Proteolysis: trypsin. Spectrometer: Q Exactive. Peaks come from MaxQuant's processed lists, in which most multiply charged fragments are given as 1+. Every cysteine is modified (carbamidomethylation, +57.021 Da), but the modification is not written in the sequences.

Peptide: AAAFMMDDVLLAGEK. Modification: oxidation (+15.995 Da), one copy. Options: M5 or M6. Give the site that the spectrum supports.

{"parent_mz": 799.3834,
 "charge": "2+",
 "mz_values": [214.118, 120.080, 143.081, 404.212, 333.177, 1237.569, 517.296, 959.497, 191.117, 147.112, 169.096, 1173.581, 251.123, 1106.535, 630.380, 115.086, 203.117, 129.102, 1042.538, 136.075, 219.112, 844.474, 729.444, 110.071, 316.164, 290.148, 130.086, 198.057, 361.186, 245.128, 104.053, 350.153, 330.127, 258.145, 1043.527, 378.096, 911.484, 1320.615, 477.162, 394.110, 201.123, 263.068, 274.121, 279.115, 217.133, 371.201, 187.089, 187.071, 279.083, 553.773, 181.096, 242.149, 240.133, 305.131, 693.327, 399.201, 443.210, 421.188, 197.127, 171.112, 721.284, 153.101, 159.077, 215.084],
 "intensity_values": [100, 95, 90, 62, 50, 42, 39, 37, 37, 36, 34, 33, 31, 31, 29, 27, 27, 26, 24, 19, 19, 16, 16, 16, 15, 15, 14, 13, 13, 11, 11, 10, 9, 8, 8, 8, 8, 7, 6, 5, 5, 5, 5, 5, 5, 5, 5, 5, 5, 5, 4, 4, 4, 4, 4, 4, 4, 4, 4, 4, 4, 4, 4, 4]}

Assigned site M6: AAAFMM(ox)DDVLLAGEK. ion(s): y(10)^2 at 553.773 and y(10) at 1106.535 | fits: M6 | does not fit: M5.

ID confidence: 99%
Matched peaks:
104.053  M immonium
115.086  a(2)
120.080  F immonium
129.102  y(1)-H2O
130.086  y(1)-NH3
143.081  b(2)
147.112  y(1)
159.077  int(GE-CO)
187.071  int(GE)
191.117  int(AF-CO)
214.118  b(3)
219.112  int(AF)
242.149  int(LAG)
258.145  y(2)-H2O
263.068  int(M(ox)D)
279.083  int(MM(ox))
279.115  int(FM)
290.148  int(AAF)
330.127  int(DDV)
333.177  y(3)
350.153  int(AFM)
361.186  b(4)
378.096  int(M(ox)DD)
394.110  int(MM(ox)D)
404.212  y(4)
421.188  int(AAFM)
443.210  int(DDVL)
477.162  int(M(ox)DDV)
517.296  y(5)
553.773  y(10)^2
630.380  y(6)
729.444  y(7)
844.474  y(8)
959.497  y(9)
1042.538  y(10)-CH4SO
1106.535  y(10)
1173.581  y(11)-CH4SO
1237.569  y(11)